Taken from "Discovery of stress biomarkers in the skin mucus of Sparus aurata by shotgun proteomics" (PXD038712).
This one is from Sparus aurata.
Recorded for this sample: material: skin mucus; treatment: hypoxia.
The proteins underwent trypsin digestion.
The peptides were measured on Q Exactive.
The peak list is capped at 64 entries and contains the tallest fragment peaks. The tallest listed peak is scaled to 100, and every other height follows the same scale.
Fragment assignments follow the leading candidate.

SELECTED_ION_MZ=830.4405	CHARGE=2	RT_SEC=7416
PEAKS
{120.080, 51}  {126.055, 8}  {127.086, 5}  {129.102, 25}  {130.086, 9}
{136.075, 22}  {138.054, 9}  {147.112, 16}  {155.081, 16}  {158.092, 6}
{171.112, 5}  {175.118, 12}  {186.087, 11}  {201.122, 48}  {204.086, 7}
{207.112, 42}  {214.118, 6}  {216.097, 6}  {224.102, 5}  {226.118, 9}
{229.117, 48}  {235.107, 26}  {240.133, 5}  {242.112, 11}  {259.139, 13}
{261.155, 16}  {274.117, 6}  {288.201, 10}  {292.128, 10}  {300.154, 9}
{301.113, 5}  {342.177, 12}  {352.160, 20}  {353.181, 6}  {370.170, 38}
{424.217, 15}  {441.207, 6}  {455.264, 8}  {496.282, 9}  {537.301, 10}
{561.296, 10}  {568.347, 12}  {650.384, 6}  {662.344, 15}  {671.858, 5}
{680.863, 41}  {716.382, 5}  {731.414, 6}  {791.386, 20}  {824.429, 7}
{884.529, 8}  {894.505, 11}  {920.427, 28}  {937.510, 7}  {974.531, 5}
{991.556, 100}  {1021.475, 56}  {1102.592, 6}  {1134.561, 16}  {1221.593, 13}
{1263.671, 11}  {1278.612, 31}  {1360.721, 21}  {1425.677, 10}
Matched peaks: y8 991.556 | imm. F 120.080 | a2 201.122 | b2 229.117 | y12²⁺ 680.863 | internal PGSQ 370.170 | y1-H2O 129.102 | imm. Y 136.075 | y12 1360.721 | y1 147.112 | internal PG 155.081 | y2 261.155 | y3 424.217 | internal PPF 342.177 | internal PPFLL 568.347 | internal PGS 242.112 | y7 894.505 | y11 1263.671 | y4 537.301 | y1-NH3 130.086 | y8²⁺ 496.282 | b3 300.154 | internal QP 226.118 | internal PPFL 455.264 | y9-NH3 1102.592 | internal SQ 216.097 | y5 650.384 | internal PPFLLY 731.414 | internal PGS-H2O 224.102 | internal PG-CO 127.086 | y12-H2O²⁺ 671.858 | y8-NH3 974.531 | y13²⁺ 716.382
Best match: DLAPGSQPPFLLYNK (very high, 99%)
Modifications: none; Monoisotopic mass: 1658.8668 Da; Error: -0.2 ppm; Explained intensity: 59%; Bonds covered: 10 of 14; Source protein: Chloride intracellular channel protein 2 (CLIC3, A0A671W8S0); Measured neutral mass: 1658.866 Da; Order taken from the database: D1-L2, G5-Q7, P9-F10
Probable second peptide in the scan: SFFGSLTEETGSELR, charge 2, m/z 830.39; its peaks: y1 175.118 | b2 235.107 | y2 288.201 | y5 561.296 | y6 662.344 | y7 791.386 | y8 920.427 | y9 1021.475 | y10 1134.561 | y11 1221.593 | y12 1278.612 | y13 1425.677